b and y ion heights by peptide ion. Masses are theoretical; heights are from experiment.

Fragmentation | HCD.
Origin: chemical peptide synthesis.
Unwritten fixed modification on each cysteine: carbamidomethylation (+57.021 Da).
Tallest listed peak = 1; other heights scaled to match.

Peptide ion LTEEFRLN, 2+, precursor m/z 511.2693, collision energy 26
807.400,1.000 y(6)
908.447,0.408 y(7)
215.139,0.392 b(2)
678.357,0.349 y(5)
549.314,0.248 y(4)
454.727,0.116 y(7)^2
402.246,0.071 y(3)
133.061,0.059 y(1)
776.394,0.038 b(6)
889.478,0.029 b(7)
473.224,0.028 b(4)
246.145,0.027 y(2)
344.182,0.022 b(3)
404.203,0.022 y(6)^2
445.243,0.018 b(7)^2
388.701,0.014 b(6)^2
620.293,0.003 b(5)

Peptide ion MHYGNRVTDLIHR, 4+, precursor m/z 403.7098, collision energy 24
494.264,1.000 y(12)^3
537.743,0.868 b(9)^2
312.178,0.865 y(2)
448.577,0.522 y(11)^3
269.107,0.488 b(2)
594.285,0.419 b(10)^2
590.831,0.385 y(10)^2
425.262,0.298 y(3)
672.363,0.190 y(11)^2
175.119,0.167 y(1)
269.677,0.151 y(4)^2
156.593,0.115 y(2)^2
394.223,0.099 y(10)^3
213.135,0.089 y(3)^2
432.170,0.077 b(3)
653.373,0.066 y(5)
538.346,0.066 y(4)
562.320,0.063 y(9)^2
1074.479,0.039 b(9)
754.421,0.030 y(6)
429.706,0.027 b(7)^2
377.714,0.015 y(6)^2
380.171,0.014 b(6)^2
480.229,0.013 b(8)^2
427.248,0.010 y(7)^2
252.145,0.009 y(6)^3
327.190,0.009 y(5)^2
1187.563,0.008 b(10)

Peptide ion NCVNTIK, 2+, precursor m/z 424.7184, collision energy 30
475.287,1.000 y(4)
147.113,0.967 y(1)
574.356,0.833 y(5)
734.387,0.511 y(6)
275.081,0.394 b(2)
260.197,0.245 y(2)
361.245,0.235 y(3)
367.697,0.107 y(6)^2

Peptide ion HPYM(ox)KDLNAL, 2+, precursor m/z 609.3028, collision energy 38
235.119,1.000 b(2)
132.102,0.287 y(1)
203.139,0.227 y(2)
394.673,0.155 b(6)^2
451.215,0.144 b(7)^2
545.218,0.104 b(4)
398.182,0.104 b(3)
673.388,0.083 y(6)
901.424,0.052 b(7)

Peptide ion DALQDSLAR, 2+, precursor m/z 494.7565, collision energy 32
689.358,1.000 y(6)
561.299,0.821 y(5)
187.071,0.486 b(2)
446.272,0.481 y(4)
802.442,0.351 y(7)
175.119,0.240 y(1)
246.156,0.192 y(2)
300.155,0.108 b(3)
401.725,0.078 y(7)^2
345.182,0.063 y(6)^2
359.240,0.061 y(3)

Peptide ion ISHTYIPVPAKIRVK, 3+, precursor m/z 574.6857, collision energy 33
811.551,1.000 y(7)
406.279,0.987 y(7)^2
715.377,0.522 b(6)
602.293,0.269 b(5)
714.498,0.191 y(6)
406.719,0.185 b(7)^2
643.461,0.170 y(5)
1007.672,0.124 y(9)
515.366,0.123 y(4)
504.340,0.097 y(9)^2
147.113,0.085 y(1)
439.230,0.063 b(4)
338.182,0.063 b(3)
692.937,0.056 y(12)^2
911.499,0.045 b(8)
322.234,0.038 y(5)^2
357.753,0.036 y(6)^2
560.882,0.032 y(10)^2
642.414,0.031 y(11)^2
910.620,0.030 y(8)
358.192,0.030 b(6)^2
201.123,0.029 b(2)
402.282,0.027 y(3)
246.181,0.023 y(2)
761.467,0.020 y(13)^2
1120.756,0.010 y(10)
301.650,0.006 b(5)^2
788.472,0.005 b(14)^2

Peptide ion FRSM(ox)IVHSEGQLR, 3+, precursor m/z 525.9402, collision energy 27
689.358,1.000 y(6)
413.712,0.527 y(7)^2
750.397,0.484 b(6)
826.417,0.372 y(7)
444.231,0.370 b(7)^2
602.326,0.300 y(5)
651.328,0.279 b(5)
473.283,0.191 y(4)
175.119,0.176 y(1)
538.244,0.156 b(4)
487.747,0.128 b(8)^2
552.269,0.106 b(9)^2
463.246,0.088 y(8)^2
636.822,0.087 y(11)^2
644.809,0.084 b(11)^2
326.168,0.070 b(5)^2
887.456,0.061 b(7)
701.351,0.060 b(12)^2
593.306,0.044 y(10)^2
375.702,0.038 b(6)^2
288.203,0.036 y(2)

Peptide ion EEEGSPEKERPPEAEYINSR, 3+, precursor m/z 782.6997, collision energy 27
783.358,1.000 b(14)^2
907.955,0.127 y(15)^2
979.982,0.038 y(17)^2
1044.503,0.032 y(18)^2
794.908,0.021 y(13)^2
951.471,0.015 y(16)^2
259.092,0.015 b(2)
730.860,0.014 y(12)^2
588.288,0.011 y(10)^2
666.339,0.011 y(11)^2
586.265,0.010 b(10)^2
532.189,0.010 b(5)
859.429,0.009 y(14)^2
388.135,0.007 b(3)
747.839,0.005 b(13)^2
852.421,0.005 y(7)
981.464,0.004 y(8)
652.341,0.004 y(5)
1175.569,0.004 y(10)
847.879,0.004 b(15)^2
445.157,0.003 b(4)

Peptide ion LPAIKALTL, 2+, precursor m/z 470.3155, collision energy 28
413.773,1.000 y(8)^2
729.487,0.193 y(7)
826.540,0.132 y(8)
658.450,0.083 y(6)
594.397,0.072 b(6)
233.150,0.071 y(2)
211.144,0.064 b(2)
132.102,0.061 y(1)
404.768,0.056 b(8)^2
545.366,0.052 y(5)
282.181,0.039 b(3)
808.529,0.036 b(8)
707.481,0.026 b(7)
395.265,0.008 b(4)
523.360,0.007 b(5)
297.702,0.005 b(6)^2
354.244,0.005 b(7)^2
417.271,0.004 y(4)

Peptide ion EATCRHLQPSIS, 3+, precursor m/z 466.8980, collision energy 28
498.738,1.000 b(8)^2
590.780,0.554 b(10)^2
106.050,0.295 y(1)
110.071,0.214 Imm-H
996.468,0.213 b(8)
868.409,0.153 b(7)
547.264,0.094 b(9)^2
434.708,0.091 b(7)^2
219.134,0.085 y(2)
647.322,0.071 b(11)^2
755.325,0.067 b(6)
403.219,0.045 y(4)
201.087,0.036 b(2)
378.166,0.033 b(6)^2
618.266,0.020 b(5)

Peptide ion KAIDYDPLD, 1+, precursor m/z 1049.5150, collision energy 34
706.341,1.000 b(6)
344.182,0.471 y(3)
428.250,0.426 b(4)
313.223,0.341 b(3)
591.314,0.280 b(5)
200.139,0.099 b(2)
459.209,0.072 y(4)
916.477,0.068 b(8)
247.129,0.031 y(2)
803.393,0.026 b(7)
850.383,0.009 y(7)
622.272,0.007 y(5)
737.299,0.005 y(6)

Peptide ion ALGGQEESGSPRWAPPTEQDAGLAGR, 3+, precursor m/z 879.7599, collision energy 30
606.304,1.000 y(12)^2
1227.076,0.778 y(24)^2
976.982,0.710 y(19)^2
1106.025,0.607 y(21)^2
1041.504,0.537 y(20)^2
1211.601,0.445 y(12)
544.320,0.408 y(6)
861.440,0.385 y(16)^2
933.466,0.382 y(18)^2
1198.565,0.240 y(23)^2
185.128,0.229 b(2)
1114.549,0.219 y(11)
1426.671,0.181 b(14)
787.406,0.148 y(8)
904.956,0.118 y(17)^2
1170.054,0.108 y(22)^2
659.347,0.108 y(7)
557.778,0.103 y(11)^2
916.448,0.085 y(9)
242.150,0.085 b(3)
1017.496,0.072 y(10)
473.283,0.067 y(5)
556.273,0.055 b(6)
427.230,0.052 b(5)
1355.634,0.038 b(13)
713.839,0.038 b(14)^2
299.171,0.037 b(4)
303.178,0.035 y(3)
175.119,0.020 y(1)
1282.639,0.019 y(13)
1283.618,0.017 y(25)^2
812.913,0.014 y(15)^2
1111.509,0.014 b(22)^2
641.823,0.013 y(13)^2
1169.555,0.013 b(12)
685.315,0.012 b(7)
232.140,0.012 y(2)
1468.718,0.012 y(14)
416.262,0.011 y(4)

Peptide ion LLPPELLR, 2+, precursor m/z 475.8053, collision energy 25
362.721,1.000 y(6)^2
724.435,0.177 y(6)
227.175,0.053 b(2)
627.382,0.051 y(5)
314.195,0.028 y(5)^2
530.330,0.005 y(4)
419.263,0.003 y(7)^2
175.119,0.003 y(1)
401.287,0.002 y(3)
324.228,0.002 b(3)
550.324,0.002 b(5)
837.519,0.001 y(7)
288.203,0.001 y(2)